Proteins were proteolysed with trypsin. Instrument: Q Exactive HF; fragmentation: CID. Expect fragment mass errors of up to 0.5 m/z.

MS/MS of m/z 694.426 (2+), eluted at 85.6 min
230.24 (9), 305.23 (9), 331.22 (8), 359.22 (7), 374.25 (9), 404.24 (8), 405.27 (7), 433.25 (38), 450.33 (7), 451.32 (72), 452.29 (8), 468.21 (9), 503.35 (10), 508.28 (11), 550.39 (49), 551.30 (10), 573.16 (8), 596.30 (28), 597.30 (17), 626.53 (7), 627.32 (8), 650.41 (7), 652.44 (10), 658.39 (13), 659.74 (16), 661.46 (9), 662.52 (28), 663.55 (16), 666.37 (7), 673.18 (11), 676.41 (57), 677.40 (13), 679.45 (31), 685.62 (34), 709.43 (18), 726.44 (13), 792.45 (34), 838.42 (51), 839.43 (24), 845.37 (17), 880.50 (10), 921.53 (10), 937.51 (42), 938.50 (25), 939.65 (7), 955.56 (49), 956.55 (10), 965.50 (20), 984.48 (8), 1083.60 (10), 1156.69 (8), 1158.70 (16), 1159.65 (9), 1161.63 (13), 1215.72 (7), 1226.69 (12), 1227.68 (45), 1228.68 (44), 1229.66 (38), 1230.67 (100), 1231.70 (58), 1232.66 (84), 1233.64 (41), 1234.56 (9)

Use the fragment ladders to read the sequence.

Precursor m/z = 694.426, charge = 2+, neutral mass = 1386.837 Da.

y ions, from the C-terminus, starting at water plus a proton (19.018):
y1 451.32: +432.30 = K(+304.21)
y2 550.39: +99.07 = V
y3 679.45: +129.06 = E
y? 984.48: +305.03 = unidentified residues
Remaining mass between the last y ion and MH+: 403.36 = V with the terminal +304.21

b ions, from the N-terminus, starting at a proton (1.007):
b1 404.24: +403.23 = V with the terminal +304.21
b2 551.30: +147.06 = F
b4 709.43: +158.13 = a mass that would fit A + S, or G + T
b5 838.42: +128.99 = E
b6 937.51: +99.09 = V
From the last b ion to the whole peptide (MH+ - H2O): 432.32 = K(+304.21)

That gives [TMTpro]-VF{158.13}EVK[TMTpro]; these steps do not settle the rest.

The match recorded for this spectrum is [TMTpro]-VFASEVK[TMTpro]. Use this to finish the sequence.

158.13 = AS (calculated 158.069)
Calculated mass 1386.837 Da; observed 1386.837 Da.

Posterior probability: 90%
Ion assignments: 451.32 -> y1, 838.42 -> b5, 550.39 -> y2, 937.51 -> b6, 433.25 -> y1-H2O, 685.62 -> precursor-H2O(2+), 679.45 -> y3, 938.50 -> b6 M+1, 839.43 -> b5 M+1, 709.43 -> b4, 551.30 -> b2, 661.46 -> y3-H2O, 452.29 -> y1 M+1, 404.24 -> b1, 984.48 -> y6